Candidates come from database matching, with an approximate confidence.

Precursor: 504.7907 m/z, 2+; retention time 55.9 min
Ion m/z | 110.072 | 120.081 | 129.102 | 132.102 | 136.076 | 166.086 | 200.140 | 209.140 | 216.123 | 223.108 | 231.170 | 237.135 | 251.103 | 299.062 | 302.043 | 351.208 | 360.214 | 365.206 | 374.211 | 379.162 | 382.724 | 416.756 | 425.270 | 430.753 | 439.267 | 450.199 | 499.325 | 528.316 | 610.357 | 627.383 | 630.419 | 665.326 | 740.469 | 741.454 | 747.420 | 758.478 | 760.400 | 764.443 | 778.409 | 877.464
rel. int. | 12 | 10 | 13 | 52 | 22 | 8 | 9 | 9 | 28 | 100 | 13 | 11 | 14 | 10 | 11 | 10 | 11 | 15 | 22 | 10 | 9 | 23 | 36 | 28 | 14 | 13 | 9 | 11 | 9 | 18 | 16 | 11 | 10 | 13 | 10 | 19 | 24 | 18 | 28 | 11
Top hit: SYQAKSLVI, 99%
Calculated mass: 1007.5651 Da; Precursor mass error: +1.7 ppm; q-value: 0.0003; Protein: Peroxisomal sarcosine oxidase (PIPOX, Q9P0Z9); Location: 192-200
Peak assignments: y1 = 132.102, y2 = 231.170, y6 = 630.419, y7 = 758.478, b2 = 251.103, b3 = 379.162, b4 = 450.199, b6 = 665.326, b7 = 778.409, y7-18 = 740.469, y7-17 = 741.454, b7-18 = 760.400, a2 = 223.108, int(AK) = 200.140, imm(Y) = 136.076

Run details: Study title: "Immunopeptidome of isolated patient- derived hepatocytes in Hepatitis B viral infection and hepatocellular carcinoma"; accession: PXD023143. The sample was obtained from Homo sapiens. Experimental condition: extract: HLA-I bound peptides (immunoprecipitation). Enzyme field: none; sample not digested. Spectra were recorded on Orbitrap Fusion Lumos using HCD fragmentation.